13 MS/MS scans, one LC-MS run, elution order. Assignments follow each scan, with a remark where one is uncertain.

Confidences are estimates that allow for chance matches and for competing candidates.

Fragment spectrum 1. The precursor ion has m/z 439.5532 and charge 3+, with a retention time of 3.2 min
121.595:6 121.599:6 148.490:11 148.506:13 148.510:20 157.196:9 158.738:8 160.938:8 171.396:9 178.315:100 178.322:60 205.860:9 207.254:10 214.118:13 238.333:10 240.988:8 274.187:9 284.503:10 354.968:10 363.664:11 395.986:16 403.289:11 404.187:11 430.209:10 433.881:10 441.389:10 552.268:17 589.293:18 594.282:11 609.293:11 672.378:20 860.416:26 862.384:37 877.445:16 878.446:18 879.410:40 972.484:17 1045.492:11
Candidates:
1) VNDAAKENADAAK, moderate
Annotation: 589.293 (y(6)) | 972.484 (z(10)) | 552.268 (y(11)++) | 214.118 (b(2)) | 1045.492 (c(10)) | 609.293 (y(12)++) | 594.282 (c(12)++) | 430.209 (c(8)++) | 433.881 (precursor-NH3+++)

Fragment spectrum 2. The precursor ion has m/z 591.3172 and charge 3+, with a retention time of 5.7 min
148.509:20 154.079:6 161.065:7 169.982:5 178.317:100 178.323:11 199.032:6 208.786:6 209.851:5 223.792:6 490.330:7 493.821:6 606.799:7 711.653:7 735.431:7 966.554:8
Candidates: not identified

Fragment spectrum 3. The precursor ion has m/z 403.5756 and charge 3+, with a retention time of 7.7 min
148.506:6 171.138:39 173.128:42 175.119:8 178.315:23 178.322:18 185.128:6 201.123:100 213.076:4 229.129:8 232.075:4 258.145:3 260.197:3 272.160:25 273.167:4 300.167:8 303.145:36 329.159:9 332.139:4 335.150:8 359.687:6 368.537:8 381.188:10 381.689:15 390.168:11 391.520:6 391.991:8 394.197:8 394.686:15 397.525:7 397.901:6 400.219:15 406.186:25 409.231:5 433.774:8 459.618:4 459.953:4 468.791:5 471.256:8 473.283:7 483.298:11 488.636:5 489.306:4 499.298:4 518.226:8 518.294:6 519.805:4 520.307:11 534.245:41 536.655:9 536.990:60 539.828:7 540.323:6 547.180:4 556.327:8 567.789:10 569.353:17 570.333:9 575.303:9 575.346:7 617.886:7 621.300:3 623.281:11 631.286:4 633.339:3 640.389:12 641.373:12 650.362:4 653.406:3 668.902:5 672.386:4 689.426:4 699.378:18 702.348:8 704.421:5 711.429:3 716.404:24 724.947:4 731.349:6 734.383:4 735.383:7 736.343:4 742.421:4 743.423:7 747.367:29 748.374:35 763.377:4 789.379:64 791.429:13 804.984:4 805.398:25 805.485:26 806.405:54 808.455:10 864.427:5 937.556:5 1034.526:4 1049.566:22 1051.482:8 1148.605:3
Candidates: no confident match

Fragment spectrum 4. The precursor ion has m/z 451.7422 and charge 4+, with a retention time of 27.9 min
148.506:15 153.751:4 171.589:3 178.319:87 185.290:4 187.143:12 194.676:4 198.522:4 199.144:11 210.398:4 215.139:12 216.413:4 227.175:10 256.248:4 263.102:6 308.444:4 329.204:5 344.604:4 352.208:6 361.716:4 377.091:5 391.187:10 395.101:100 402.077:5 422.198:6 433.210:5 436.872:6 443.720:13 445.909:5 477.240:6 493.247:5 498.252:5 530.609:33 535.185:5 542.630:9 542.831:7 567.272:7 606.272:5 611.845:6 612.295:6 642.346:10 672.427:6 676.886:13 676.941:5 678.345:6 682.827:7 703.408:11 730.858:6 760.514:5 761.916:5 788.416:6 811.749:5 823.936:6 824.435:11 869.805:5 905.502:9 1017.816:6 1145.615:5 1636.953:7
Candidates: unidentified

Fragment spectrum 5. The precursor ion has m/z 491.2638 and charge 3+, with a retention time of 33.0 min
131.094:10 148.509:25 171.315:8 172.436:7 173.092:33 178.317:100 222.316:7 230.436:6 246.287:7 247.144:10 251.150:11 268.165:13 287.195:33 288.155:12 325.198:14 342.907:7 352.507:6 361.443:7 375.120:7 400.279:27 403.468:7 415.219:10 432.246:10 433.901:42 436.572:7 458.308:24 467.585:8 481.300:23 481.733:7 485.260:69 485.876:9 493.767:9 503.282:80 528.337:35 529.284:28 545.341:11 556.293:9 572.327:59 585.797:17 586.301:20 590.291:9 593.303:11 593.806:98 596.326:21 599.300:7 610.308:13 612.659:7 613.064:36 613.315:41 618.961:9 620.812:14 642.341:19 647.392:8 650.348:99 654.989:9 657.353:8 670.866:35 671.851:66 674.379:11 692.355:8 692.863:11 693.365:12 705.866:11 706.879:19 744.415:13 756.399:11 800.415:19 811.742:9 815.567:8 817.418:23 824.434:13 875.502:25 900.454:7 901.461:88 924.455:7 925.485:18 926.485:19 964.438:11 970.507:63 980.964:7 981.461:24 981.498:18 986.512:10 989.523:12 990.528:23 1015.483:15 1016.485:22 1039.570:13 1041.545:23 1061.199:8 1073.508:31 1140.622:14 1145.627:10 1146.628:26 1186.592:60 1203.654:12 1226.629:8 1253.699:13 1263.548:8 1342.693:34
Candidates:
1) ATLEAEPATDGLRK, very high
PTMs: none
Molecular formula: C62H106N18O23
Monoisotopic mass: 1470.7678 Da
Precursor error: +1.2 ppm
Order taken from the database: E6-P7
Annotation: 650.348 (y(12)++) | 593.806 (y(11)++) | 901.461 (c(9)) | 503.282 (c(5)) | 485.260 (precursor-H2O+++) | 671.851 (c(13)++) | 970.507 (z(9)) | 572.327 (z(5)) | 433.901 (y(12)+++) | 1342.693 (c(13)) | 287.195 (z(2)) | 173.092 (b(2)) | 1073.508 (c(11)) | 529.284 (y(10)++) | 400.279 (z(3)) | 458.308 (z(4)+H) | 1041.545 (z(10)) | 1016.485 (c(10)) | 586.301 (z(11)++ isotope) | 642.341 (z(12)++) | 800.415 (c(8)) | 585.797 (z(11)++) | 1015.483 (c(10)-H) | 744.415 (z(7)) | 268.165 (b(3)-H2O) | 693.365 (z(13)++ isotope) | 692.863 (z(13)++) | 674.379 (z(6)+H) | 131.094 (z(1)) | 415.219 (b(4)) | 432.246 (c(4)) | 493.767 (y(9)++) | 692.355 (y(13)-NH3++) | 467.585 (y(13)+++) | 900.454 (c(9)-H)

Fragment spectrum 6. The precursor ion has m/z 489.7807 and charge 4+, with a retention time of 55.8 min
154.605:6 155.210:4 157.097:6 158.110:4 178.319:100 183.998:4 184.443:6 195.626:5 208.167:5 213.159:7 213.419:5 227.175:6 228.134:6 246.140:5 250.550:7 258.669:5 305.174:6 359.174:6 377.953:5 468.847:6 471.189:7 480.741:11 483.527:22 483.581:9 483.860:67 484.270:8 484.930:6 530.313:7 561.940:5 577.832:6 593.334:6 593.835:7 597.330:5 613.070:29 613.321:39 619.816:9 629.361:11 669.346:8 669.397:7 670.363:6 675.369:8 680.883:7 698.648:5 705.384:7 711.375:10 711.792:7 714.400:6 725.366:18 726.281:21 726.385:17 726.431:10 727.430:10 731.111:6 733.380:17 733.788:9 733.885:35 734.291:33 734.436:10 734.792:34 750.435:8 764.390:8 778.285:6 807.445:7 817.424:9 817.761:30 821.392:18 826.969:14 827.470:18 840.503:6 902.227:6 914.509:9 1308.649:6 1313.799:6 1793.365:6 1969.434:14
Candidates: no peptide assigned

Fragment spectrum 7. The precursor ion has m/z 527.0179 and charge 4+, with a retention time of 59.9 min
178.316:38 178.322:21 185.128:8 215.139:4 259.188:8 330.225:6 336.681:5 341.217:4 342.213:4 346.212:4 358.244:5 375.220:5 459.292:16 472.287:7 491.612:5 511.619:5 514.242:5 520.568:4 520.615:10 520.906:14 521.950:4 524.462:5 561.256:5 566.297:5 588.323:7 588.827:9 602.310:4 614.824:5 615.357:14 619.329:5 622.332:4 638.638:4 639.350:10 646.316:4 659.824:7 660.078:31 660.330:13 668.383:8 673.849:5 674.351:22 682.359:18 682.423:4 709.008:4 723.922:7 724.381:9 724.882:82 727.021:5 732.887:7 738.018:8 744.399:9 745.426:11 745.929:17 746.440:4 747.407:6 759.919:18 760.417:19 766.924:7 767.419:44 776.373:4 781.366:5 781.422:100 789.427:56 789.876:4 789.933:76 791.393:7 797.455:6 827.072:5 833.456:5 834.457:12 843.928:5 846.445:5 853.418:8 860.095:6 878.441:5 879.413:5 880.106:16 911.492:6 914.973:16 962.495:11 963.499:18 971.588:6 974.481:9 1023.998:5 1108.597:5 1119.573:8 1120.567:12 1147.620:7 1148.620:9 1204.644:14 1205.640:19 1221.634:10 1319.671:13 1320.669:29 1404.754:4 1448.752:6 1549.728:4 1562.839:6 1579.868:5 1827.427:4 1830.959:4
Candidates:
1) MEHVDHILIVDDDREIR, high
PTMs: none
Molecular formula: C89H145N27O30S
Monoisotopic mass: 2104.0371 Da
Precursor error: +2.5 ppm
Order taken from the database: M1-E2, H6-I7, L8-V10, E15-I16
Annotation: 1205.640 (c(10) isotope) | 914.973 (z(15)++) | 1204.644 (c(10)) | 1319.671 (c(11)) | 974.481 (c(16)++) | 853.418 (c(14)++) | 747.407 (y(12)++) | 336.681 (z(5)++) | 846.445 (z(14)++) | 514.242 (c(4)) | 879.413 (c(7)) | 1549.728 (c(13)) | 622.332 (y(10)++)

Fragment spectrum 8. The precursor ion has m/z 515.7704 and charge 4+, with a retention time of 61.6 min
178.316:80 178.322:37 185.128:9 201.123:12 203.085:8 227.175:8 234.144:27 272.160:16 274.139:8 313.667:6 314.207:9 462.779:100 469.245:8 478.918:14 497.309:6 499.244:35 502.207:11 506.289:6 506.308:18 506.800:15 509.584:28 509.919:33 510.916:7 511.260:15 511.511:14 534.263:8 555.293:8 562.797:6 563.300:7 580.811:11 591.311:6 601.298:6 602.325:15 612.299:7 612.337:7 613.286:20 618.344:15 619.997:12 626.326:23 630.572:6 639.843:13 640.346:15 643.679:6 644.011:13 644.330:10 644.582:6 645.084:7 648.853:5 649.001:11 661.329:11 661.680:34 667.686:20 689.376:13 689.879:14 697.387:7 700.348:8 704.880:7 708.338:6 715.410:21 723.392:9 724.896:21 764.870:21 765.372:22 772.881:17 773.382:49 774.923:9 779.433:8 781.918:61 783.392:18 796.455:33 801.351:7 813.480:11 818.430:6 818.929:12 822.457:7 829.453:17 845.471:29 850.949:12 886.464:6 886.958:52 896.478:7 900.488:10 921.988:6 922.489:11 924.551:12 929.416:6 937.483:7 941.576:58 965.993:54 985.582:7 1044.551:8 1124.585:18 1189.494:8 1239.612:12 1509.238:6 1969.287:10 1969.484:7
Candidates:
1) MAAAHNAVIIDDVIPSHTGK, very high
PTMs: none
Molecular formula: C89H146N26O28S
Monoisotopic mass: 2059.0521 Da
Precursor error: +0.2 ppm
Order taken from the database: A3-H5, I10-D11, P15-S16, T18-G19
Annotation: 781.918 (z(15)++) | 965.993 (c(19)++) | 886.958 (c(17)++) | 499.244 (c(5)) | 626.326 (y(6)) | 724.896 (z(14)++) | 613.286 (c(6)) | 783.392 (c(8)) | 1124.585 (c(11)) | 640.346 (z(12)++ isotope) | 689.879 (z(13)++ isotope) | 511.511 (precursor-NH3++++) | 644.011 (y(19)+++ isotope) | 639.843 (z(12)++) | 689.376 (z(13)++) | 619.997 (y(18)+++) | 1239.612 (c(12)) | 661.329 (b(13)++) | 644.330 (c(19)+++) | 723.392 (z(7)) | 203.085 (b(2)) | 469.245 (z(9)++) | 822.457 (z(8)) | 896.478 (c(9)) | 563.300 (c(11)++ isotope) | 937.483 (z(9)) | 697.387 (y(13)++) | 643.679 (y(19)+++) | 818.430 (c(16)++) | 313.667 (y(6)++) | 591.311 (y(11)++) | 562.797 (c(11)++)

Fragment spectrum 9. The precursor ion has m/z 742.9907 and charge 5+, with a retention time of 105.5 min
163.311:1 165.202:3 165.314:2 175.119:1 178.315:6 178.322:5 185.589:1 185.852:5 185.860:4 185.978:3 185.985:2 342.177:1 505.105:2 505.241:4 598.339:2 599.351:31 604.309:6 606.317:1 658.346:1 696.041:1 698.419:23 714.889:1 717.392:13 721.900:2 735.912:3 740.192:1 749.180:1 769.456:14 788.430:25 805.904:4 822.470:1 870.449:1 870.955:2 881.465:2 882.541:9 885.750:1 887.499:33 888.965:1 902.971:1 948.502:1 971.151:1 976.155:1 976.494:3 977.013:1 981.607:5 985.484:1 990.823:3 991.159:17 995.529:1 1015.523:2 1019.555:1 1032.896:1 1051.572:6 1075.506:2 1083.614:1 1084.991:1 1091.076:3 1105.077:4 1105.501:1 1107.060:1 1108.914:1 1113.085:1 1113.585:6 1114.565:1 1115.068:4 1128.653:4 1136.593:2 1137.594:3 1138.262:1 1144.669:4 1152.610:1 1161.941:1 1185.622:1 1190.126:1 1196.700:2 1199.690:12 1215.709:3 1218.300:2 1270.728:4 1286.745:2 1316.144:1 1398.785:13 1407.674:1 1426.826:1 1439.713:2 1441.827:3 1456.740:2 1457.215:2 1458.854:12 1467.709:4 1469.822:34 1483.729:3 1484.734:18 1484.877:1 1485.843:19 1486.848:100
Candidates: no reliable match
A peptide near this m/z would explain some peaks: AQAAYVLAVPVIDR [z=2] - 175.119 (y(1)) | 342.177 (b(4)) | 505.241 (b(5)) | 599.351 (y(5)) | 604.309 (b(6)) | 698.419 (y(6)) | 717.392 (b(7)) | 769.456 (y(7)) | 788.430 (b(8)) | 882.541 (y(8)) | 887.499 (b(9)) | 981.607 (y(9)) | 1083.614 (b(11)) | 1144.669 (y(10)) | 1196.700 (b(12)) | 1215.709 (y(11)) | 1286.745 (y(12))

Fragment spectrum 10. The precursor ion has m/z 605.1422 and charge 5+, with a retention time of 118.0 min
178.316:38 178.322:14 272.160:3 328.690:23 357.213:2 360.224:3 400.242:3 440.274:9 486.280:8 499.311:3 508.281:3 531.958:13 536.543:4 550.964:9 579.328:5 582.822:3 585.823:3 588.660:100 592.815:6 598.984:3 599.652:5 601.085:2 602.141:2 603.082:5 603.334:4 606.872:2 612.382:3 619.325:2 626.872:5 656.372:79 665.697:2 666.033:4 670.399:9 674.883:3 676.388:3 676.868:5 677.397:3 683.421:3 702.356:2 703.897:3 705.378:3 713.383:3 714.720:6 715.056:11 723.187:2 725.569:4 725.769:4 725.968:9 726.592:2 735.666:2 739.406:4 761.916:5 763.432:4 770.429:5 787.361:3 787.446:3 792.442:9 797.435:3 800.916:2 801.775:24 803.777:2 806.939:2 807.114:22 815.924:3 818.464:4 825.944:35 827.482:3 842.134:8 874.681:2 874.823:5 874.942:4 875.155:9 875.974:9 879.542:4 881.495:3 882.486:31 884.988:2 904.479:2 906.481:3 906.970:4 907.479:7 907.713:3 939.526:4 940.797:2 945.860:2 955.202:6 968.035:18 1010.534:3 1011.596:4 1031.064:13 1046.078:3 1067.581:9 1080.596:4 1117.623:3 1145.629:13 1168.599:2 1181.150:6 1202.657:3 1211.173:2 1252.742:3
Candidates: no peptide assigned

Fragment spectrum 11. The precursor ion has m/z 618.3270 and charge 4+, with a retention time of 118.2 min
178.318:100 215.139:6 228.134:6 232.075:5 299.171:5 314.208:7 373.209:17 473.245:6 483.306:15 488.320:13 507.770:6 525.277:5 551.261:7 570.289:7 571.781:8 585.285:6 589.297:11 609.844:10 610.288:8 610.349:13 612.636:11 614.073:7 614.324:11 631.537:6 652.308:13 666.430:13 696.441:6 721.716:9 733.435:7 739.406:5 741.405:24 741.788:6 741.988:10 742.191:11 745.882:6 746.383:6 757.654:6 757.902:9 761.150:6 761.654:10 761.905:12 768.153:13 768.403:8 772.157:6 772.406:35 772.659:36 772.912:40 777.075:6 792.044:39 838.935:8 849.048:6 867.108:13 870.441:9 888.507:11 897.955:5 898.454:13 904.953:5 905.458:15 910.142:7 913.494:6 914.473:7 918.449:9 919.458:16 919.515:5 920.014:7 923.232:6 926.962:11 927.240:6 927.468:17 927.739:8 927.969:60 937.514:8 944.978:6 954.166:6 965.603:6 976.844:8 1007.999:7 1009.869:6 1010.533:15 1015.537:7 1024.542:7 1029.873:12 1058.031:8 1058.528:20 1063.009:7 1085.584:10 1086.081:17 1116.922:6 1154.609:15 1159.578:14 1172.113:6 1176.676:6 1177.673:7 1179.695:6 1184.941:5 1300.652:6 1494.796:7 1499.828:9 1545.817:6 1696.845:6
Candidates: unknown

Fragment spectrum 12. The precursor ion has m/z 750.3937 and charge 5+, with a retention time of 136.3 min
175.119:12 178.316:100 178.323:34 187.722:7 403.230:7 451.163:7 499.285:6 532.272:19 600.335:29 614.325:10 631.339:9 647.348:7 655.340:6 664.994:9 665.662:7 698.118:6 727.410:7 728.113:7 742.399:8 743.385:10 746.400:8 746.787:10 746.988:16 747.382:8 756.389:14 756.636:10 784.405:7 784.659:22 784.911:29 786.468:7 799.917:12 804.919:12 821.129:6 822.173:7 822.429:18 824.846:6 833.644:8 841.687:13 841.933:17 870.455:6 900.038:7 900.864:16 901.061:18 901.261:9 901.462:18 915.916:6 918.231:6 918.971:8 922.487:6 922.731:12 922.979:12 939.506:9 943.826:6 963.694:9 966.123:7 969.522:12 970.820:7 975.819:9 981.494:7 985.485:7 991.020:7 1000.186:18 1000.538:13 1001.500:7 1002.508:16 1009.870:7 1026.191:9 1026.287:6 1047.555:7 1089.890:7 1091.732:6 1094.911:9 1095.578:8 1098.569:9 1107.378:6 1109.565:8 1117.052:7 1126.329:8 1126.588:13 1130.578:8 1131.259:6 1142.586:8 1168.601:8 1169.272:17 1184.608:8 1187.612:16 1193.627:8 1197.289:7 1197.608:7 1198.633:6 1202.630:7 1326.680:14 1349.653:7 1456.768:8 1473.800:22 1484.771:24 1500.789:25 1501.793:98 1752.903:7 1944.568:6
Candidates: no reliable match
A peptide near this m/z would explain some peaks: ALNSIEELVEDIR [z=2] - 175.119 (y(1)) | 403.230 (y(3)) | 499.285 (b(5)) | 532.272 (y(4)) | 631.339 (y(5)) | 870.455 (b(8)) | 969.522 (b(9)) | 1002.508 (y(8)) | 1098.569 (b(10)) | 1202.630 (y(10)) | 1326.680 (b(12))

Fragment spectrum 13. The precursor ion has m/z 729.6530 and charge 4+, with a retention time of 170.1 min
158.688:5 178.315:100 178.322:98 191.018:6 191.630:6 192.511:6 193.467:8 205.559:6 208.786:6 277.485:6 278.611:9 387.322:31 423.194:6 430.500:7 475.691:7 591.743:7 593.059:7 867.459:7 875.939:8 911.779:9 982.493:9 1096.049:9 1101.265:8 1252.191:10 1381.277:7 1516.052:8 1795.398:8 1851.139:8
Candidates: no confident match

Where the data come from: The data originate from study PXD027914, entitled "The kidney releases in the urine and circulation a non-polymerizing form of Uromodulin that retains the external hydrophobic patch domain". The sample: organism: Homo sapiens; method: Orbitrap Fusion Lumos, trypsin digest, EThcD. The peptides result from digestion with trypsin. Fragmentation mode: EThcD.